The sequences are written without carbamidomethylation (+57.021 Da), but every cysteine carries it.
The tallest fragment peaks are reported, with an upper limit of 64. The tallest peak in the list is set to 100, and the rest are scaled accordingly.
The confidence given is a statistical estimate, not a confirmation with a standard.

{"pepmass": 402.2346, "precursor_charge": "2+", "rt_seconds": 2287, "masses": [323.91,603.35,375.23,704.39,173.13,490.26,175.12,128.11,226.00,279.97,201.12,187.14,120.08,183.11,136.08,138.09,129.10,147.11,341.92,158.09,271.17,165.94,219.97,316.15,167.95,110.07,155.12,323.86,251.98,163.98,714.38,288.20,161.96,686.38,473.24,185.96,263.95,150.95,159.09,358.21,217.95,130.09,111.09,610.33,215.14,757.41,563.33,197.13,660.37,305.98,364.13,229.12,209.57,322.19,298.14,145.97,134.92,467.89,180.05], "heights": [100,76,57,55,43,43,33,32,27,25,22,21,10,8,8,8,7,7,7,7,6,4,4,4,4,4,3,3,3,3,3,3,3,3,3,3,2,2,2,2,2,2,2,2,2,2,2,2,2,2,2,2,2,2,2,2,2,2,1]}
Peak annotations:
175.12  y1 +R
288.20  y2 +L
375.23  y3 +S
490.26  y4 +D
603.35  y5 +L
704.39  y6 +T
201.12  b2 +VT
158.09  y1-NH3
271.17  y2-NH3
358.21  y3-NH3
473.24  y4-NH3
686.38  y6-H2O
183.11  b2-H2O
173.13  a2
187.14  int TL-CO
197.13  int TL-H2O
215.14  int TL
229.12  int LD
316.15  int LDS
Proposed peptide: VTLDSLR
Probability correct: 0.99
Modifications: none | Chemical formula: C34H62N10O12 | Explained intensity: 56% | Bonds covered: 6 of 6 | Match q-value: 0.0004 | Organism: Homo sapiens | Order taken from the database: none

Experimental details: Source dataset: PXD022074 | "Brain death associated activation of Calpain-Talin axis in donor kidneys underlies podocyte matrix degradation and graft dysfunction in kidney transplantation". The sample was prepared from Homo sapiens. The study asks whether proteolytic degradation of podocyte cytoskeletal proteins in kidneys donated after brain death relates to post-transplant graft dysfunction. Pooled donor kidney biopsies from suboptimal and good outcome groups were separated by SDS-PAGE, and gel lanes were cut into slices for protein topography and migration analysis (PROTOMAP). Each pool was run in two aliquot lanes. Sample conditions: run type: fraction series; material: kidney cortex biopsy, pooled; fraction: gel slice 05. Proteins were subjected to digestion with trypsin. Instrument of acquisition: Q Exactive HF.